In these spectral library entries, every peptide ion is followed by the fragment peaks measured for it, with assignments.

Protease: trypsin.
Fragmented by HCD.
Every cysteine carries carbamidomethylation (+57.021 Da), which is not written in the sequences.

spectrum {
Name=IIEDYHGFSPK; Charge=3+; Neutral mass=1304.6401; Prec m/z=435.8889
mz	INTENSITY	label
100.113	2
101.072	2
102.056	8	imm. E
104.053	3
110.072	32	imm. H
112.087	3
115.087	3
120.081	13	imm. F
129.067	3
129.103	20	y1-H2O
130.066	3
130.087	10	y1-NH3
136.076	20	imm. Y
147.113	18	y1
158.092	4
159.092	4
170.061	2
171.149	5
175.119	11
185.092	2
185.165	74
187.144	2
195.088	3
196.145	9
197.129	10
199.072	2
199.145	3
199.181	36	a2
201.124	2
213.160	37
214.119	9
214.154	7
215.116	2
215.139	11
219.113	4
224.140	5
226.155	7	y2-H2O
227.067	3
227.176	5	b2
228.134	3
232.141	5
243.134	5
244.166	26	y2
245.077	4
251.103	2
260.197	4
273.135	3
288.203	3
301.129	5
310.177	4
313.187	3	y3-H2O
314.676	4
316.161	4
327.203	3
331.198	10	y3
333.189	13
336.677	11	y6 2+
358.160	6	internal IED
400.694	2
411.179	4
416.158	2	internal DYH
418.208	5	y7 2+
427.760	6
429.188	4	internal HGFS
446.272	12
475.724	5	y8 2+
478.272	2
499.197	4
517.204	2
518.293	3
520.251	2
522.241	2
527.190	3
531.233	11	y9-H2O 2+
535.288	18	y5
540.241	8	y9 2+
543.289	6
545.192	3
560.316	39
571.285	2
574.241	2
584.207	3
592.251	3
596.786	4	y10 2+
602.221	2
628.346	10
631.380	5
642.360	4
659.384	100
670.351	3
672.347	10	y6
707.277	3
749.288	2
758.452	17
800.297	3
818.305	5
835.407	5	y7
836.321	2
950.433	7	y8
1079.479	5	y9
}
Reliability: near certain

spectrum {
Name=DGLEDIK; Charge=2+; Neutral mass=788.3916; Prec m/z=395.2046
mz	INTENSITY	label
55.055	1
56.050	4
60.045	2
61.011	2
69.071	2
70.030	2
70.066	8
72.082	19
74.061	4
84.045	3	imm. E-H2O
84.082	9	imm. K-NH3
85.040	3
86.097	100	imm. L/I
87.056	6
88.040	13	a1
102.055	5	imm. E
104.053	4
110.072	7
114.092	1
120.081	10
127.051	5
129.103	12	y1-H2O
130.066	2
130.087	10	y1-NH3
132.082	2
136.076	4
143.118	9	internal GL-CO
145.061	8	a2
147.113	21	y1
155.082	2
157.135	2
158.093	1
159.092	6
159.113	13
170.060	4
171.113	3	internal GL
171.150	1
173.056	6	b2
173.092	1
173.129	2
175.119	7
181.097	2
185.165	6
187.107	3
201.123	3	internal DI-CO
213.161	1
215.139	3	internal LE-CO
223.108	3
227.066	1	internal ED-H2O
229.119	1	internal DI
240.135	7
242.187	2	y2-H2O
243.134	2	internal LE
245.077	3	internal ED
246.128	2
246.156	2
251.103	1
255.149	2
258.144	2	a3
260.197	21	y2
272.175	1
285.136	2
288.204	2
309.179	1	y5 2+
338.159	2
356.172	2
358.161	3	internal LED
359.240	2
375.230	3
415.183	1	b4
474.267	4
486.257	6	y4-H2O
487.266	2
490.226	3
495.174	1
504.267	13	y4
602.363	6
603.310	2
617.350	4	y5
674.378	3	y6
}
Reliability: near certain

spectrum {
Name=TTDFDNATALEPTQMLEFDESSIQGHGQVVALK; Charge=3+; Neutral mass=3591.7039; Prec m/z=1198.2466
mz	INTENSITY	label
260.197	20	y2
263.102	21	internal DF
276.134	23
300.121	21	b3-H2O
309.156	33	internal PTQ-H2O
318.130	39	b3
327.167	54	internal PTQ
331.234	35	y3
377.143	14	internal FDN
378.131	19	internal DFD
415.207	10
430.304	29	y4
438.201	27
447.189	10	b4-H2O
448.185	9	internal FDNA
458.210	19	internal PTQM
563.213	18
569.239	21
571.294	18	internal PTQML
580.224	26	b5
587.244	9
647.241	13
659.231	14
677.242	18	b6-NH3
684.431	15
700.334	29	internal PTQMLE
701.349	14
712.257	13
714.448	50	y7
729.289	15
730.273	30
747.293	13	b7-H2O
748.285	22	b7-NH3
765.306	24	b7
795.388	12
820.414	12
830.363	17
831.325	30
849.337	10	b8-NH3
851.512	19	y8
852.527	11
901.377	12
902.360	19
908.533	62	y9
919.381	18	b9-H2O
920.374	22	b9-NH3
943.441	12
962.427	18
978.996	11	y18 2+
1019.556	22	y10-NH3
1036.598	39	y10
1037.587	16
1107.535	11
1149.673	25	y11
1161.491	12	b11-H2O
1162.516	16
1179.511	14	b11
1186.531	16
1207.611	100	y22 2+
1236.708	33	y12
1263.137	37	y23-H2O 2+
1263.616	37	y23-NH3 2+
1272.133	20	y23 2+
1272.633	45	y23 2+ isotope
1273.656	23
1286.567	12
1310.670	14
1323.757	40	y13
1328.652	21	y24 2+
1329.174	30
1364.179	25	y25 2+
1364.704	39
1414.685	26	y26 2+
1415.215	30
1452.783	32	y14
1453.766	36
1454.751	19
1499.691	12
1508.727	17
1567.832	40	y15
1568.787	39
1589.671	17
1697.829	15	y16-NH3
1711.856	13
1714.867	44	y16
1715.867	55	y16 isotope
1825.904	16	y17-H2O
1843.946	54	y17
1844.925	69
1957.018	36	y18
1957.995	28
1984.913	14
1986.926	13
2084.944	17
2088.096	14
2089.033	25
2415.213	22
2682.066	13
3198.797	12
3491.057	13
}
Reliability: near certain

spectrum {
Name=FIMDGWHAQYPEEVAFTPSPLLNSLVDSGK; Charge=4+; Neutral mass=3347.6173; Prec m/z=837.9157
mz	INTENSITY	label
231.114	5	internal FT-H2O
233.165	100	a2
249.125	14	internal FT
261.160	32	b2
264.136	6	internal PSP-H2O
280.166	5
282.146	5	internal PSP
291.167	25	y3
297.156	5	internal LNS-H2O
302.150	6	internal AFT-H2O
315.168	8	internal LNS
315.203	7
320.162	9	internal AFT
324.229	6	internal PLL
356.146	69	internal PEE
367.237	6
374.210	5
395.229	12	internal PSPL
406.194	29	y4
414.231	6
427.220	8
445.244	6
455.215	21	internal PEEV
505.263	23	y5
508.315	5	internal PSPLL
519.210	11	internal YPEE
526.251	15	internal PEEVA
543.748	6	b9 2+
563.315	6	y11-NH3 2+
571.826	57	y11 2+
599.250	6
611.276	6
615.343	7	y12 2+
618.354	16	y6
625.279	7	b10 2+
627.236	8
657.297	6
663.868	33	y13 2+
672.771	11
673.286	10
687.358	5
690.315	5
698.271	6
705.381	36	y7
714.395	6	y14 2+
714.901	6	y14 2+ isotope
722.306	14
738.324	9	b12 2+
743.324	5
757.824	8
758.331	10
788.857	6
789.347	5
796.343	5
802.846	42	b13 2+
814.856	5
816.356	5
819.423	61	y8
826.323	15
831.370	6
852.501	5
852.886	12
858.362	9
859.365	15
860.384	7
878.901	5	b15-H2O 2+
881.879	6
887.385	7	b7
887.901	11	b15 2+
914.494	5	y9-H2O
932.506	57	y9
958.427	10	b8
961.411	7
989.393	29
1045.592	17	y10
1086.484	36	b9
1098.482	6
1102.486	8
1123.593	7
1125.638	6
1142.643	73	y11
1213.488	6
1215.490	6
1222.564	5
1229.679	18	y12
1239.667	6
1249.548	72	b10
1308.723	9	y13-H2O
1309.708	13	y13-NH3
1320.592	5
1326.730	87	y13
1344.543	17
1383.587	6
1427.777	7	y14
1514.631	7
1515.639	10
1604.675	12	b13
1704.772	6
1775.792	11
3318.041	5
}
Reliability: near certain

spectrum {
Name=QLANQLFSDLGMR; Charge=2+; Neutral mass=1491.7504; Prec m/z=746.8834
mz	INTENSITY	label
104.053	10	imm. M
110.072	30
113.072	5
115.087	9
120.081	100	imm. F
129.066	16
129.103	31
130.065	7
130.086	13
131.082	6
136.076	67
141.066	9
141.102	7
143.118	7
147.113	23
158.093	6	y1-NH3
159.077	12
159.092	19
159.113	6
169.097	8
169.134	9
171.077	8
171.113	11
173.129	13
175.119	34	y1
181.097	6
183.113	8
183.150	10
185.092	5
185.165	9
186.088	6
187.108	6
187.145	11
191.118	11
196.145	12
197.129	25
198.088	13
199.108	11
199.181	7
201.124	23
212.103	6
213.087	5
213.159	6
214.155	22	a2
215.139	14
216.098	17
217.082	6
219.113	22
221.128	10
224.138	6	b2-H2O
226.082	8
227.103	8
228.135	5
229.119	12
233.165	9
235.108	8
240.134	6
242.150	13	b2
243.109	6
243.134	9
249.160	33
258.146	7
260.197	7
261.159	6
269.162	6
272.171	8
277.154	11
296.161	7	b3-NH3
297.156	7
299.137	6
313.187	8	b3
317.146	5
332.198	9
365.182	7
398.204	6
476.268	29	y4
487.249	7
538.264	10	b5-NH3
591.295	7	y5
678.323	15	y6
737.877	10	precursor-H2O 2+
738.376	13	precursor-NH3 2+
750.343	6
751.353	7
775.396	14
825.395	29	y7
850.418	10
938.480	21	y8
978.463	5
979.464	9
1060.539	8
1061.533	8
1066.526	6	y9
1074.614	16
1075.605	28
1092.547	7
1176.649	12
1180.571	9	y10
1214.635	5
1251.621	21	y11
}
Reliability: near certain